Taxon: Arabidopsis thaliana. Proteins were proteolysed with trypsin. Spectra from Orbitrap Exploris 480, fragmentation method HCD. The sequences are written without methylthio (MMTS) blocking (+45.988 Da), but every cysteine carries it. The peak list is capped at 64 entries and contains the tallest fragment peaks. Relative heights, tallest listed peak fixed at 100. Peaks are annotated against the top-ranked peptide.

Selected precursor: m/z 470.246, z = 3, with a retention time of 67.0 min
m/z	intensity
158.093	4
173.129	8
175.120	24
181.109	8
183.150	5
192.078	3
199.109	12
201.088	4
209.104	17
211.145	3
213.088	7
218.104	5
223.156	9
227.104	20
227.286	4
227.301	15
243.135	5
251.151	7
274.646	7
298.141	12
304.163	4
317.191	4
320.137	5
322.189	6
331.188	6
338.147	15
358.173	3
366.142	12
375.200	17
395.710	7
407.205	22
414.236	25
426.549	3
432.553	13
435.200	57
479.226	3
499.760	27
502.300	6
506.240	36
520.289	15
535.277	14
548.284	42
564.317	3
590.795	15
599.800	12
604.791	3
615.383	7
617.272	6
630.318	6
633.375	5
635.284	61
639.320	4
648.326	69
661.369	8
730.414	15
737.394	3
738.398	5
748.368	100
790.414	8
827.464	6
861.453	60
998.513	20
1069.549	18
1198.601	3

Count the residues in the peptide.
12 residues in total.

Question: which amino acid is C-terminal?
R, arginine.

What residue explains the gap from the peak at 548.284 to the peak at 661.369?
Difference 113.085, in line with leucine or isoleucine (L/I) (residue mass 113.084).

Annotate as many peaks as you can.
* 748.368 = y6
* 648.326 = y11++
* 635.284 = y5
* 861.453 = y7
* 435.200 = int PEAH
* 548.284 = b5
* 506.240 = y4
* 499.760 = y8++
* 175.120 = y1
* 227.104 = int PE
* 998.513 = y8
* 1069.549 = y9
* 375.200 = y3
* 209.104 = int AH
* 338.147 = int EAH
* 520.289 = a5
* 590.795 = y10-H2O++
* 535.277 = y9++
* 432.553 = y11+++
* 298.141 = int PEA
* 199.109 = int PE-CO
* 599.800 = y10++
* 223.156 = int HI-CO
* 661.369 = b6
* 181.109 = int AH-CO
* 251.151 = int HI
* 274.646 = b5++
* 322.189 = int AHI
* 617.272 = y5-H2O
* 331.188 = b6++
* 183.150 = a2
* 320.137 = int EAH-H2O
* 243.135 = int LE
* 633.375 = a6
* 639.320 = y11-H2O++
* 304.163 = y2
* 201.088 = int EA
* 158.093 = y1-NH3
* 1198.601 = y10
* 358.173 = y3-NH3
* 211.145 = b2

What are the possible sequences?
IPEAHILEMAER, very high, 99%